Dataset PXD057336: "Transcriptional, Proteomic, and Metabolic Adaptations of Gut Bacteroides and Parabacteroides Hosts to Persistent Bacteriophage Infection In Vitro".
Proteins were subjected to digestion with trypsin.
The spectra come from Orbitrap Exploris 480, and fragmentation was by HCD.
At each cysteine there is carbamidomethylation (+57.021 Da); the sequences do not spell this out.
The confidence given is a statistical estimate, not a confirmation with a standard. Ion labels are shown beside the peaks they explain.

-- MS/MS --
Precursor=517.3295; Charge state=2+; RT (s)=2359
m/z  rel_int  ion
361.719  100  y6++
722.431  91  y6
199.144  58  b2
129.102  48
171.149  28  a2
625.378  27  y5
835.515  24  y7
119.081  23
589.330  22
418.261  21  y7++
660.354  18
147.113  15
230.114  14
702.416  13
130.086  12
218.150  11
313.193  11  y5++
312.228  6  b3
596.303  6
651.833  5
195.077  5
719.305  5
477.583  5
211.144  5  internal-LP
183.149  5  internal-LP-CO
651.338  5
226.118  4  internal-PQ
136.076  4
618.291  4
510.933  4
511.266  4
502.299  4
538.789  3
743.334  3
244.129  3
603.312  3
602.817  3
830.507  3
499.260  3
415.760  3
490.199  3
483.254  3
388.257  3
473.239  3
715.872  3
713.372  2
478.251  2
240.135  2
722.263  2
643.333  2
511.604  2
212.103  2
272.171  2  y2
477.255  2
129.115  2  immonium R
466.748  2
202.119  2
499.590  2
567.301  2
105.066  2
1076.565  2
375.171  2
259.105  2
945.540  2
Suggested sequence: VVLPPQKPR
Match confidence: very high
Also possible: none found
PTMs: none
Elemental formula: C48H84N14O11
Precursor mass error: +0.0 ppm
Bond coverage: 4 of 8
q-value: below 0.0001
Residues whose order the peaks leave open: P5-K7, P8-R9
Likely interfering peptide: TQKDMDKLSNGLAK/3 at m/z 516.94, with 147.113 y1 | 218.150 y2 | 230.114 b2 | 388.257 y4 | 473.239 b4 | 502.299 y5 | 589.330 y6 | 702.416 y7 | 719.305 b6 | 830.507 y8 | 945.540 y9